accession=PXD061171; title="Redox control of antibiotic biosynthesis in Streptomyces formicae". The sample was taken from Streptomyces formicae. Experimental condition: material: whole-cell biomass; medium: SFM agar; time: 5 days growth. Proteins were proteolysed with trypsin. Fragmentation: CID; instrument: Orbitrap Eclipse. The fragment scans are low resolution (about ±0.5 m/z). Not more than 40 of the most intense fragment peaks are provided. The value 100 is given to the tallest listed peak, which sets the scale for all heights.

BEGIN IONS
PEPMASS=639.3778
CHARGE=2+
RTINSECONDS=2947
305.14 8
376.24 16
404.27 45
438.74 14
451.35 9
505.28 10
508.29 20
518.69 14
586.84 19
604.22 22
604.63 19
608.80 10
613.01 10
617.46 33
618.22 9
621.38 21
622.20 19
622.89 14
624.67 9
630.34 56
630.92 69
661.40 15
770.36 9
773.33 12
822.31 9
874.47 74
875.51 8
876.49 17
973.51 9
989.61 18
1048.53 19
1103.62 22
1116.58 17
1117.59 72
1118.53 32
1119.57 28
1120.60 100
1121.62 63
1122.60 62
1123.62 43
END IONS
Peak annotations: y5 617.46, y7 773.33, y8 874.47, b1 404.27, b2 505.28, b4 661.40, b6 876.49, b7 989.61, b8 1103.62, a1 376.24, p-H2O^2 630.34, y8+i 875.51
Candidate sequences:
#1 (+304.21)-VTGVNTINR | 0.99
Modified residues: a TMTpro tag on the N-terminus; Explained intensity: 30%; Protein's organism: Streptomyces formicae; Precursor neutral mass: 1276.741 Da